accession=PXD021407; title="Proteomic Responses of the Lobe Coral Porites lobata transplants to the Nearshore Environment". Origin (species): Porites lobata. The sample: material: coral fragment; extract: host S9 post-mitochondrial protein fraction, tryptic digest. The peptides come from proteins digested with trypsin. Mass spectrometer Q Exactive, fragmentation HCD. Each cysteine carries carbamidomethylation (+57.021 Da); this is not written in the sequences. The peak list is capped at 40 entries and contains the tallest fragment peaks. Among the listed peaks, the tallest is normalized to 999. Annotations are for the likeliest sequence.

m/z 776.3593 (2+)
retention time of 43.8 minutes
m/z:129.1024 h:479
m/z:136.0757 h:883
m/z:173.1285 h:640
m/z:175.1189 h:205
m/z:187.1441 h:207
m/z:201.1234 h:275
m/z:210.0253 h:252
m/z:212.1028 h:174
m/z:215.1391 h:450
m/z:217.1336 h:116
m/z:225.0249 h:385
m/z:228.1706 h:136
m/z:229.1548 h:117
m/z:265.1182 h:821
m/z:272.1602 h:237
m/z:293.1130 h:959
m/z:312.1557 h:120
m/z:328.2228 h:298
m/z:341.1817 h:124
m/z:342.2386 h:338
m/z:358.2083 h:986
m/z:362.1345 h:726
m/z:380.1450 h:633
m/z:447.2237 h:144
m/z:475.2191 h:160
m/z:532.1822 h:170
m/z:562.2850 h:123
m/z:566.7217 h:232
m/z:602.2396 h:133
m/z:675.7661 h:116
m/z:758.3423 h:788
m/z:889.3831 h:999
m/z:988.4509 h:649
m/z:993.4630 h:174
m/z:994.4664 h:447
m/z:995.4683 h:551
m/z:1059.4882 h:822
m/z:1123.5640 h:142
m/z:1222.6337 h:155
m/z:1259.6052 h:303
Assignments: 358.21 is y(3), 758.34 is y(7), 889.38 is y(8), 988.45 is y(9), 1059.49 is y(10), 1259.61 is y(12), 293.11 is b(2), 380.15 is b(3), 129.10 is y(1)-H2O, 341.18 is y(3)-NH3, 362.13 is b(3)-H2O, 475.22 is b(4)-H2O, 265.12 is a(2), 173.13 is int(SI-CO), 201.12 is int(SI), 212.10 is int(PN), 272.16 is int(SIA), 136.08 is immonium Y
Sequence: YESIAVMGNNDPNK
Conf.: 0.99
Molecular formula: C65H102N18O24S; Calculated monoisotopic mass: 1550.7035 Da; Error: +0.3 ppm; Intensity explained: 68%; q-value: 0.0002; Protein match: Uncharacterized protein (PLOB_00040615, A0ABN8PA30); Measured neutral mass: 1550.704 Da; Order not fixed by the main ion series: Y1-E2, G8-D11, P12-K14